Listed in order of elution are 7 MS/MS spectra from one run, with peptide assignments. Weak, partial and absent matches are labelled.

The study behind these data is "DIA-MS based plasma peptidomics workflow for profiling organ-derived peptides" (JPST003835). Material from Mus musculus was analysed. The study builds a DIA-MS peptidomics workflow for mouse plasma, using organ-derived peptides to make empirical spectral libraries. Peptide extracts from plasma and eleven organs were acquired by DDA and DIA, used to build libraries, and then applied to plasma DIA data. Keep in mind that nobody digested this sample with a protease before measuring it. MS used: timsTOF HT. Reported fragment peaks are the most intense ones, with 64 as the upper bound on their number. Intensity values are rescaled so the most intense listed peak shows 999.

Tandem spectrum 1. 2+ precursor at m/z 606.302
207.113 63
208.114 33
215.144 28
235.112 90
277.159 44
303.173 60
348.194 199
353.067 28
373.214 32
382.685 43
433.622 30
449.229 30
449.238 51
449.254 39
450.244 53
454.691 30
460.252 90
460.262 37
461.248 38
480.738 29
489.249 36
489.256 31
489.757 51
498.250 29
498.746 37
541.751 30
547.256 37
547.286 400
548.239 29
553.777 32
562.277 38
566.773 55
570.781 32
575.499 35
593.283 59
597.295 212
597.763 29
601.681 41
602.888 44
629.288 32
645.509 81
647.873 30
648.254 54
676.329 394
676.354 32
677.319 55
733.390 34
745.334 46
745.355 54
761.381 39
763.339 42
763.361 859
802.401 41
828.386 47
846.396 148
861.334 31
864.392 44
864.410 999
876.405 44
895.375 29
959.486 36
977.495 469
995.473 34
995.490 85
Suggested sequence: AYLTSESSRPT, probability 0.99
Peak identities:
207.113 63 a2
208.114 33 unassigned
215.144 28 unassigned
235.112 90 b2
277.159 44 unassigned
303.173 60 unassigned
348.194 199 b3
353.067 28 unassigned
373.214 32 y3
382.685 43 unassigned
433.622 30 unassigned
449.229 30 unassigned
449.238 51 b4
449.254 39 unassigned
450.244 53 unassigned
454.691 30 unassigned
460.252 90 y4
460.262 37 unassigned
461.248 38 unassigned
480.738 29 y9-NH3^2+
489.249 36 y9^2+
489.256 31 unassigned
489.757 51 unassigned
498.250 29 b9^2+
498.746 37 unassigned
541.751 30 unassigned
547.256 37 unassigned
547.286 400 y5
548.239 29 unassigned
553.777 32 unassigned
562.277 38 y10-NH3^2+
566.773 55 unassigned
570.781 32 y10^2+
575.499 35 unassigned
593.283 59 unassigned
597.295 212 precursor-H2O^2+
597.763 29 unassigned
601.681 41 unassigned
602.888 44 unassigned
629.288 32 unassigned
645.509 81 unassigned
647.873 30 unassigned
648.254 54 unassigned
676.329 394 y6
676.354 32 unassigned
677.319 55 unassigned
733.390 34 unassigned
745.334 46 unassigned
745.355 54 y7-H2O
761.381 39 unassigned
763.339 42 unassigned
763.361 859 y7
802.401 41 unassigned
828.386 47 unassigned
846.396 148 y8-H2O
861.334 31 unassigned
864.392 44 unassigned
864.410 999 y8
876.405 44 unassigned
895.375 29 unassigned
959.486 36 y9-H2O
977.495 469 y9
995.473 34 b9
995.490 85 unassigned

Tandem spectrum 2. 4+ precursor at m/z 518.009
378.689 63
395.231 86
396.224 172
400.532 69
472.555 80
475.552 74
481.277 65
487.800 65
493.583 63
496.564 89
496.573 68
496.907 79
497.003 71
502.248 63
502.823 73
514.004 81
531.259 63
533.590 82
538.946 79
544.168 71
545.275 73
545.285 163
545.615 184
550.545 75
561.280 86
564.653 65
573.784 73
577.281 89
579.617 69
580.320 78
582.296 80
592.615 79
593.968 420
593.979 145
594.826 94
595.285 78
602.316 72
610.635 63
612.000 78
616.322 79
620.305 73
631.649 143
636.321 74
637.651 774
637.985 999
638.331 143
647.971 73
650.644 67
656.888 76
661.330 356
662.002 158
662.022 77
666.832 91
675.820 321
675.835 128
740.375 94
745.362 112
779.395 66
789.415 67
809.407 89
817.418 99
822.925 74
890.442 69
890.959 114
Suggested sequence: SAMFGPKGFGRGGAESHTFK, probability 0.90
Peak identities:
378.689 63 unassigned
395.231 86 y3
396.224 172 unassigned
400.532 69 unassigned
472.555 80 unassigned
475.552 74 unassigned
481.277 65 unassigned
487.800 65 unassigned
493.583 63 y14^3+
496.564 89 unassigned
496.573 68 unassigned
496.907 79 unassigned
497.003 71 unassigned
502.248 63 unassigned
502.823 73 unassigned
514.004 81 unassigned
531.259 63 unassigned
533.590 82 unassigned
538.946 79 unassigned
544.168 71 unassigned
545.275 73 y10^2+
545.285 163 unassigned
545.615 184 unassigned
550.545 75 unassigned
561.280 86 unassigned
564.653 65 unassigned
573.784 73 y11^2+
577.281 89 unassigned
579.617 69 unassigned
580.320 78 unassigned
582.296 80 unassigned
592.615 79 b18^3+
593.968 420 y17^3+
593.979 145 unassigned
594.826 94 unassigned
595.285 78 unassigned
602.316 72 unassigned
610.635 63 unassigned
612.000 78 unassigned
616.322 79 unassigned
620.305 73 unassigned
631.649 143 unassigned
636.321 74 unassigned
637.651 774 y18^3+
637.985 999 y18^3+ iso1
638.331 143 unassigned
647.971 73 unassigned
650.644 67 unassigned
656.888 76 unassigned
661.330 356 b14^2+
662.002 158 unassigned
662.022 77 unassigned
666.832 91 y13-H2O^2+
675.820 321 unassigned
675.835 128 y13^2+
740.375 94 unassigned
745.362 112 unassigned
779.395 66 y15-H2O^2+
789.415 67 unassigned
809.407 89 unassigned
817.418 99 unassigned
822.925 74 unassigned
890.442 69 y17^2+
890.959 114 unassigned

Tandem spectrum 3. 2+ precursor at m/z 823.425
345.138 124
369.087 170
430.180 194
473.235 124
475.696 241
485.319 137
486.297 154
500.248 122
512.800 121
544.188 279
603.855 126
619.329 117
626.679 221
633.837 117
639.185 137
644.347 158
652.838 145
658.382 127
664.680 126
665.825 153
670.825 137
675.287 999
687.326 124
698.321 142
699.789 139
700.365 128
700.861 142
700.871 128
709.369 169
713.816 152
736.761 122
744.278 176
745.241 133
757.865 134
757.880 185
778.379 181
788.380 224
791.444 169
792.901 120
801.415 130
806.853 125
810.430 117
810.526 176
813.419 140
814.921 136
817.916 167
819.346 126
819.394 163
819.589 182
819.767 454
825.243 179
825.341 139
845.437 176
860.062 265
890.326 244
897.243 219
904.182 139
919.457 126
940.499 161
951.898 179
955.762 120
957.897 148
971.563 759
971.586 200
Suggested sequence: SLRKNSATIPESDDL, probability 0.90
Peak identities:
345.138 124 unassigned
369.087 170 unassigned
430.180 194 unassigned
473.235 124 unassigned
475.696 241 unassigned
485.319 137 b4
486.297 154 unassigned
500.248 122 unassigned
512.800 121 unassigned
544.188 279 PESDD internal
603.855 126 unassigned
619.329 117 unassigned
626.679 221 unassigned
633.837 117 b12-H2O^2+
639.185 137 unassigned
644.347 158 unassigned
652.838 145 unassigned
658.382 127 unassigned
664.680 126 unassigned
665.825 153 unassigned
670.825 137 unassigned
675.287 999 y6
687.326 124 unassigned
698.321 142 unassigned
699.789 139 unassigned
700.365 128 b13^2+
700.861 142 b13^2+ iso1
700.871 128 b13^2+ iso1
709.369 169 unassigned
713.816 152 unassigned
736.761 122 unassigned
744.278 176 unassigned
745.241 133 unassigned
757.865 134 unassigned
757.880 185 b14^2+
778.379 181 unassigned
788.380 224 y7
791.444 169 unassigned
792.901 120 unassigned
801.415 130 unassigned
806.853 125 unassigned
810.430 117 unassigned
810.526 176 unassigned
813.419 140 unassigned
814.921 136 precursor-NH3^2+
817.916 167 unassigned
819.346 126 unassigned
819.394 163 unassigned
819.589 182 unassigned
819.767 454 unassigned
825.243 179 unassigned
825.341 139 unassigned
845.437 176 unassigned
860.062 265 unassigned
890.326 244 unassigned
897.243 219 unassigned
904.182 139 unassigned
919.457 126 unassigned
940.499 161 unassigned
951.898 179 unassigned
955.762 120 unassigned
957.897 148 unassigned
971.563 759 b9
971.586 200 unassigned

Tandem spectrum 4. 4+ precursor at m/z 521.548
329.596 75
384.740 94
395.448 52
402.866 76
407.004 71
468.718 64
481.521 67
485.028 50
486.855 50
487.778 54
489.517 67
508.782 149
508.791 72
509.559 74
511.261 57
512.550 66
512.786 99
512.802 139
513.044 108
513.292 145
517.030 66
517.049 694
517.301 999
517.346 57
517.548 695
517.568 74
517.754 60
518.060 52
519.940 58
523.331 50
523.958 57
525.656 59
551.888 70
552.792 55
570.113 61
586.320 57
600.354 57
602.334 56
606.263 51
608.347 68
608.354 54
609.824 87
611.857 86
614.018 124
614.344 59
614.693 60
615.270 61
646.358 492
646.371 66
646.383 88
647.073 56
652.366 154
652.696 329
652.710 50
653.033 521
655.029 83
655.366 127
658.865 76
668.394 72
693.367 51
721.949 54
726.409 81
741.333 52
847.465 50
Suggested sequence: NIRLNRVLENLDRSKDK, probability 0.90
Peak identities:
329.596 75 unassigned
384.740 94 unassigned
395.448 52 unassigned
402.866 76 unassigned
407.004 71 unassigned
468.718 64 unassigned
481.521 67 unassigned
485.028 50 unassigned
486.855 50 unassigned
487.778 54 unassigned
489.517 67 unassigned
508.782 149 unassigned
508.791 72 unassigned
509.559 74 unassigned
511.261 57 unassigned
512.550 66 unassigned
512.786 99 unassigned
512.802 139 unassigned
513.044 108 unassigned
513.292 145 unassigned
517.030 66 unassigned
517.049 694 precursor-H2O^4+
517.301 999 precursor-NH3^4+
517.346 57 unassigned
517.548 695 precursor-NH3^4+ iso1
517.568 74 unassigned
517.754 60 unassigned
518.060 52 unassigned
519.940 58 unassigned
523.331 50 unassigned
523.958 57 unassigned
525.656 59 unassigned
551.888 70 unassigned
552.792 55 y9^2+
570.113 61 unassigned
586.320 57 unassigned
600.354 57 unassigned
602.334 56 unassigned
606.263 51 unassigned
608.347 68 unassigned
608.354 54 unassigned
609.824 87 unassigned
611.857 86 b10^2+
614.018 124 unassigned
614.344 59 unassigned
614.693 60 unassigned
615.270 61 unassigned
646.358 492 b16^3+
646.371 66 unassigned
646.383 88 unassigned
647.073 56 unassigned
652.366 154 unassigned
652.696 329 unassigned
652.710 50 unassigned
653.033 521 unassigned
655.029 83 unassigned
655.366 127 unassigned
658.865 76 y11^2+
668.394 72 b11^2+
693.367 51 unassigned
721.949 54 unassigned
726.409 81 unassigned
741.333 52 unassigned
847.465 50 b14^2+

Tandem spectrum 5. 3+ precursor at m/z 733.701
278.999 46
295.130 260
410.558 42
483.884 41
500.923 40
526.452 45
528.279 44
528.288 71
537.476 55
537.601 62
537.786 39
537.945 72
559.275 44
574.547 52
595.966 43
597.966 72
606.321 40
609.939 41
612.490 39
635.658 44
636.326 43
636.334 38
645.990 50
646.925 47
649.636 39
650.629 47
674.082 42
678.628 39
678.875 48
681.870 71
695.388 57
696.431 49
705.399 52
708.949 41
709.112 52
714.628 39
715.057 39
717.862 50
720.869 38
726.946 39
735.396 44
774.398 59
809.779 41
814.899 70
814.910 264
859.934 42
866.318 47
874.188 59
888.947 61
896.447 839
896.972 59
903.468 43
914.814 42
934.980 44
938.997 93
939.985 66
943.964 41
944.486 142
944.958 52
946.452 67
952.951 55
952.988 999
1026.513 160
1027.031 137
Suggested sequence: TSVATKKTEQGPPSSEYIFE, probability 0.90
Peak identities:
278.999 46 unassigned
295.130 260 y2
410.558 42 unassigned
483.884 41 unassigned
500.923 40 unassigned
526.452 45 unassigned
528.279 44 unassigned
528.288 71 unassigned
537.476 55 unassigned
537.601 62 unassigned
537.786 39 b10^2+
537.945 72 unassigned
559.275 44 unassigned
574.547 52 unassigned
595.966 43 unassigned
597.966 72 unassigned
606.321 40 b12-NH3^2+
609.939 41 unassigned
612.490 39 unassigned
635.658 44 unassigned
636.326 43 unassigned
636.334 38 unassigned
645.990 50 unassigned
646.925 47 unassigned
649.636 39 unassigned
650.629 47 unassigned
674.082 42 unassigned
678.628 39 unassigned
678.875 48 unassigned
681.870 71 unassigned
695.388 57 unassigned
696.431 49 unassigned
705.399 52 unassigned
708.949 41 unassigned
709.112 52 unassigned
714.628 39 unassigned
715.057 39 unassigned
717.862 50 unassigned
720.869 38 unassigned
726.946 39 unassigned
735.396 44 unassigned
774.398 59 unassigned
809.779 41 unassigned
814.899 70 unassigned
814.910 264 b16^2+
859.934 42 unassigned
866.318 47 unassigned
874.188 59 unassigned
888.947 61 unassigned
896.447 839 b17^2+
896.972 59 unassigned
903.468 43 unassigned
914.814 42 unassigned
934.980 44 unassigned
938.997 93 unassigned
939.985 66 unassigned
943.964 41 b18-H2O^2+
944.486 142 b18-NH3^2+
944.958 52 unassigned
946.452 67 unassigned
952.951 55 unassigned
952.988 999 b18^2+
1026.513 160 b19^2+
1027.031 137 unassigned

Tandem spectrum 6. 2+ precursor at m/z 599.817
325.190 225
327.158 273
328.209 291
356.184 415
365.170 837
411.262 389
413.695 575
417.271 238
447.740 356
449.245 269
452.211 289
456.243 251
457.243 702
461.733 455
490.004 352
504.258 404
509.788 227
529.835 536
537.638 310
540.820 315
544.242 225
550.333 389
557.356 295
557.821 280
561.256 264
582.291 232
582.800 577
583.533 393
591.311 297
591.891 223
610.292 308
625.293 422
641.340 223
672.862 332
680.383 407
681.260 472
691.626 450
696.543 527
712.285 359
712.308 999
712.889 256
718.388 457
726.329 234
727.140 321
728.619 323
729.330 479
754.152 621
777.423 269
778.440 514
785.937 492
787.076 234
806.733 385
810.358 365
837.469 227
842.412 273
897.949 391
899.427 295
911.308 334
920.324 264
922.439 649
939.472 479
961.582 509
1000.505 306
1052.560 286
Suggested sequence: QTFTHNPLLQ, probability 0.40
Peak identities:
325.190 225 unassigned
327.158 273 unassigned
328.209 291 unassigned
356.184 415 unassigned
365.170 837 b6^2+
411.262 389 unassigned
413.695 575 b7^2+
417.271 238 unassigned
447.740 356 unassigned
449.245 269 unassigned
452.211 289 unassigned
456.243 251 unassigned
457.243 702 unassigned
461.733 455 unassigned
490.004 352 unassigned
504.258 404 unassigned
509.788 227 unassigned
529.835 536 unassigned
537.638 310 unassigned
540.820 315 unassigned
544.242 225 unassigned
550.333 389 unassigned
557.356 295 unassigned
557.821 280 unassigned
561.256 264 unassigned
582.291 232 unassigned
582.800 577 unassigned
583.533 393 unassigned
591.311 297 unassigned
591.891 223 unassigned
610.292 308 unassigned
625.293 422 unassigned
641.340 223 unassigned
672.862 332 unassigned
680.383 407 unassigned
681.260 472 unassigned
691.626 450 unassigned
696.543 527 unassigned
712.285 359 unassigned
712.308 999 b6-NH3
712.889 256 unassigned
718.388 457 unassigned
726.329 234 unassigned
727.140 321 unassigned
728.619 323 unassigned
729.330 479 b6
754.152 621 unassigned
777.423 269 unassigned
778.440 514 unassigned
785.937 492 unassigned
787.076 234 unassigned
806.733 385 unassigned
810.358 365 unassigned
837.469 227 unassigned
842.412 273 unassigned
897.949 391 unassigned
899.427 295 unassigned
911.308 334 unassigned
920.324 264 unassigned
922.439 649 b8-NH3
939.472 479 b8
961.582 509 unassigned
1000.505 306 unassigned
1052.560 286 b9

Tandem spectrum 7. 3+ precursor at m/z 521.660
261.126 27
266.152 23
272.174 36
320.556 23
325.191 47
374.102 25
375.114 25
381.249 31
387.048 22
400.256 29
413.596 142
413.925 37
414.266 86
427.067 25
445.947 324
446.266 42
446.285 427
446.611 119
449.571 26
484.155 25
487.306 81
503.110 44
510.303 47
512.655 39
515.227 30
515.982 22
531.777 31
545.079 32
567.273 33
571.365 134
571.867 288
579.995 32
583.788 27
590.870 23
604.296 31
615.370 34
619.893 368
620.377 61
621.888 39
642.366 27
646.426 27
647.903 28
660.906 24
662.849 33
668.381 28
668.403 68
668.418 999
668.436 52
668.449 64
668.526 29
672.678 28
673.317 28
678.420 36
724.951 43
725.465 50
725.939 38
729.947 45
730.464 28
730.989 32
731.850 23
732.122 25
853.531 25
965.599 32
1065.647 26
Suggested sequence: NLPPPYKLRLVPR, probability 0.90
Peak identities:
261.126 27 unassigned
266.152 23 unassigned
272.174 36 y2
320.556 23 unassigned
325.191 47 b3
374.102 25 unassigned
375.114 25 unassigned
381.249 31 unassigned
387.048 22 unassigned
400.256 29 unassigned
413.596 142 y10^3+
413.925 37 unassigned
414.266 86 unassigned
427.067 25 unassigned
445.947 324 y11^3+
446.266 42 unassigned
446.285 427 y11^3+ iso1
446.611 119 unassigned
449.571 26 unassigned
484.155 25 unassigned
487.306 81 unassigned
503.110 44 unassigned
510.303 47 unassigned
512.655 39 unassigned
515.227 30 unassigned
515.982 22 precursor-NH3^3+
531.777 31 unassigned
545.079 32 unassigned
567.273 33 unassigned
571.365 134 y9^2+
571.867 288 unassigned
579.995 32 unassigned
583.788 27 unassigned
590.870 23 unassigned
604.296 31 unassigned
615.370 34 unassigned
619.893 368 y10^2+
620.377 61 unassigned
621.888 39 unassigned
642.366 27 unassigned
646.426 27 unassigned
647.903 28 unassigned
660.906 24 unassigned
662.849 33 unassigned
668.381 28 unassigned
668.403 68 unassigned
668.418 999 y11^2+
668.436 52 unassigned
668.449 64 unassigned
668.526 29 unassigned
672.678 28 unassigned
673.317 28 unassigned
678.420 36 unassigned
724.951 43 y12^2+
725.465 50 unassigned
725.939 38 unassigned
729.947 45 unassigned
730.464 28 unassigned
730.989 32 unassigned
731.850 23 unassigned
732.122 25 unassigned
853.531 25 unassigned
965.599 32 unassigned
1065.647 26 unassigned